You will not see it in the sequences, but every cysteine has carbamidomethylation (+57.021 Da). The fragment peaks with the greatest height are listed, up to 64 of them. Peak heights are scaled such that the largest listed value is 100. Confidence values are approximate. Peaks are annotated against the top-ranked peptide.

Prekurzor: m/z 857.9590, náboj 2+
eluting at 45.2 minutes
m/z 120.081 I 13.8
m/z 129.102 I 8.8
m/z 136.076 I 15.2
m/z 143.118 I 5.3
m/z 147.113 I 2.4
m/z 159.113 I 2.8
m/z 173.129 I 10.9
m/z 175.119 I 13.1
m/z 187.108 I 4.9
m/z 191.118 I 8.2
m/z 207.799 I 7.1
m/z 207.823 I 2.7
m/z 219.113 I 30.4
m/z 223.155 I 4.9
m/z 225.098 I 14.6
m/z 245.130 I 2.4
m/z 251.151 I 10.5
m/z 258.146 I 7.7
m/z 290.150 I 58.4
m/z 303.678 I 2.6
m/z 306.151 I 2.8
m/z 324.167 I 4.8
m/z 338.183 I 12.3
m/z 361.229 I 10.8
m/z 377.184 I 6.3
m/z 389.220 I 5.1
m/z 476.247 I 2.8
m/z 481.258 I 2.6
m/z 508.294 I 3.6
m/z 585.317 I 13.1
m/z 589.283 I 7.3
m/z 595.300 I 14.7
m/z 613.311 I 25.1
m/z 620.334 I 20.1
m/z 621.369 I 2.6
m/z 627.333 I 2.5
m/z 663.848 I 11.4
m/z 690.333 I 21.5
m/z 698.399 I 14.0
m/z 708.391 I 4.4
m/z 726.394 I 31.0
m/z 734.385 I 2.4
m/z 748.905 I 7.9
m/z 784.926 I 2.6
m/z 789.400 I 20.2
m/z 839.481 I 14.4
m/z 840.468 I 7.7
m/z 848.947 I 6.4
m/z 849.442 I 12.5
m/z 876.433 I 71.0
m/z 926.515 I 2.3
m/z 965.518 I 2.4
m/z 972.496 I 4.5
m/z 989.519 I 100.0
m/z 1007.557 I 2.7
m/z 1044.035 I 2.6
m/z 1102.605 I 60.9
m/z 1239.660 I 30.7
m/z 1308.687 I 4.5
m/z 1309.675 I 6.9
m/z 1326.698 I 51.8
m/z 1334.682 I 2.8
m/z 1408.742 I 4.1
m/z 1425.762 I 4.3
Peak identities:
ion	m/z
y1 +R	175.12
y4 +NNW	589.28
y5 +T	690.33
y6 +V	789.40
y7 +S	876.43
y8 +L	989.52
y9 +L	1102.61
y10 +H	1239.66
y10++	620.33
y11 +S	1326.70
y11++	663.85
y12 +V	1425.76
y13++ +A	748.91
b2 +FA	219.11
b3 +A	290.15
b4 +V	389.22
b5 +S	476.25
b6 +H	613.31
b7 +L	726.39
b8 +L	839.48
b9 +S	926.52
y8-NH3	972.50
y11-H2O	1308.69
y11-NH3	1309.68
y12-NH3	1408.74
b6-H2O	595.30
b7-H2O	708.39
a2	191.12
a6	585.32
a7	698.40
p-H2O++	848.95
p-NH3++	849.44
int VS-CO	159.11
int VS	187.11
int HL-CO	223.16
int SH	225.10
int HL	251.15
int AVS	258.15
int VSH	324.17
int SHL	338.18
immonium F	120.08
Ranked matches:
#1 FAAVSHLLSVTNNWR - high
Mods: none
Calculated monoisotopic mass: 1713.8951 Da
Precursor error: +4.9 ppm
Share of listed intensity explained: 87%
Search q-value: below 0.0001
Precursor neutral mass: 1713.903 Da

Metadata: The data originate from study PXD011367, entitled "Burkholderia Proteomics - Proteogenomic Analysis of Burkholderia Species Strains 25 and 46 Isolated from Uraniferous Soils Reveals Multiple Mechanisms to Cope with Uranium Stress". Sample source (organism): Burkholderia sp. H5.7(2011). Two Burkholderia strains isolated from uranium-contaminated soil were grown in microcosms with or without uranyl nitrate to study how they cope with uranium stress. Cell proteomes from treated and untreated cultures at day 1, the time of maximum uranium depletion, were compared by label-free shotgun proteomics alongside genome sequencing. Sample details: strain: SRS-46; genome: SAMN08567954; material: cells; treatment: uranyl nitrate; dose: 1000 µM uranium; time: 1 day; medium: 4 M medium with 0.04% yeast extract. Proteins were proteolysed with trypsin. MS instrument: Q Exactive.